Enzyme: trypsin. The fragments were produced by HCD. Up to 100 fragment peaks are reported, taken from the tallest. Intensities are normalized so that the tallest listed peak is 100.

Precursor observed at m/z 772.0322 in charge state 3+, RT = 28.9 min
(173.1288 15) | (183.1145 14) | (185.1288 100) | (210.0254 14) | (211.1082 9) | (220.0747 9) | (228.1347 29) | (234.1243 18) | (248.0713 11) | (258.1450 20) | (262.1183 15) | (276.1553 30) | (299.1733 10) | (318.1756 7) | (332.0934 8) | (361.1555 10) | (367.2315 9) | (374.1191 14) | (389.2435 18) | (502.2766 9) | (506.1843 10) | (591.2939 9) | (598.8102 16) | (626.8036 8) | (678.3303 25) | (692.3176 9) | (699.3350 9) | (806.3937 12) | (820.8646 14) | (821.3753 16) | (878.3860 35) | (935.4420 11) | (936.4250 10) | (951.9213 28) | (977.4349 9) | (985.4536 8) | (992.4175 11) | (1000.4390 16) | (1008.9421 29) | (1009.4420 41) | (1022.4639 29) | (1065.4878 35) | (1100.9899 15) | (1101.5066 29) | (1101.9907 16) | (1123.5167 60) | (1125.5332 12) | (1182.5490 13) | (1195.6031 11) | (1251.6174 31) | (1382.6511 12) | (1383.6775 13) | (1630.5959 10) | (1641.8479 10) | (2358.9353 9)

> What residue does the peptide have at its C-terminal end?
K, that is, lysine.

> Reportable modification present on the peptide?
No modification to report.

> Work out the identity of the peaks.
276.1553 y2; 389.2435 y3; 591.2939 y5; 678.3303 y6; 806.3937 y7; 935.4420 y8; 1022.4639 y9; 1123.5167 y10; 1251.6174 y11; 1382.6511 y12; 820.8646 y14^2; 878.3860 y15^2; 951.9213 y16^2; 1008.9421 y17^2; 1065.4878 y18^2; 1100.9899 y19^2; 185.1288 b2; 258.1450 y2-H2O; 1000.4390 y17-NH3^2; 228.1347 int LN; 234.1243 int NF-CO; 262.1183 int NF; 299.1733 int ALN; 374.1191 int DEE; 1009.4420 y17^2 isotope

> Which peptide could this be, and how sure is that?
1) IALNFDEEMKTSEQSSDIEK (99%)